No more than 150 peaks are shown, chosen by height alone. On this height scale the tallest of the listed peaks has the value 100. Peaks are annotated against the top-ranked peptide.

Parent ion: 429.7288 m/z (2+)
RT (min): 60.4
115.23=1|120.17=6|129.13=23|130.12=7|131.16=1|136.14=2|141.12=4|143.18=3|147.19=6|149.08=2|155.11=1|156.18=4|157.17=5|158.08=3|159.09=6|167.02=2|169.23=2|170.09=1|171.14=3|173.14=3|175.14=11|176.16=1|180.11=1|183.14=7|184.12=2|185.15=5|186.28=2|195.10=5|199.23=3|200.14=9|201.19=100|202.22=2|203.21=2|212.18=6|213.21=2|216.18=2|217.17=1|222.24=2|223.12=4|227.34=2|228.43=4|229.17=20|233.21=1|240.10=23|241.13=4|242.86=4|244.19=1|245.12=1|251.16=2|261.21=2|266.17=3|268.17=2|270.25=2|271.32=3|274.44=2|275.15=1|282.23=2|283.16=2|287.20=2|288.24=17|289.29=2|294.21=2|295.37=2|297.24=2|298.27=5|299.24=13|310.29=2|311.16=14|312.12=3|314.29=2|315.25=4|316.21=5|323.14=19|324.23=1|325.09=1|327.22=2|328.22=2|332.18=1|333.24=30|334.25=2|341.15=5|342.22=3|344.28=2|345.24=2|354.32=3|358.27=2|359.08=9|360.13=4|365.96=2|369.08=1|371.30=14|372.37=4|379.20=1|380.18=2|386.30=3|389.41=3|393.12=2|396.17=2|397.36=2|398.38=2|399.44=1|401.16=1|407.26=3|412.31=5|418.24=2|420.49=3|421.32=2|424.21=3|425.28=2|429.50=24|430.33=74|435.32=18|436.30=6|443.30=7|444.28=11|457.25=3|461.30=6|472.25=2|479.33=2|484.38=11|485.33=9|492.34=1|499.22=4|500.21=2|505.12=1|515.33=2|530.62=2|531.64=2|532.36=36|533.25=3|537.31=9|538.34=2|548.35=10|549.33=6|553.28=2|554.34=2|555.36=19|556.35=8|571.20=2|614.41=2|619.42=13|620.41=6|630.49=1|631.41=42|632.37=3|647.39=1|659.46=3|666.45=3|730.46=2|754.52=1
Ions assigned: 175.14 y1, 288.24 y2, 435.32 y3, 548.35 y4, 619.42 y5, 240.10 b2, 311.16 b3, 424.21 b4, 157.17 y1-H2O, 270.25 y2-H2O, 223.12 b2-NH3, 407.26 b4-NH3, 553.28 b5-H2O, 212.18 a2, 283.16 a3, 436.30 y3+i, 620.41 y5+i
Possible sequences: {"[Gln->pyro-Glu]-QQALM[Oxidation]LR": "strong, 90%"}
Molecular formula: C36H63N11O11S | Share of listed intensity explained: 16% | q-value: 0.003 | Observed mass: 857.443 Da | Stretches of unproven order: Q1-Q2

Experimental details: Cleaved with trypsin. MS2 spectra: HCD, acquired on Orbitrap Fusion. Fragment m/z values are accurate only to about 0.5.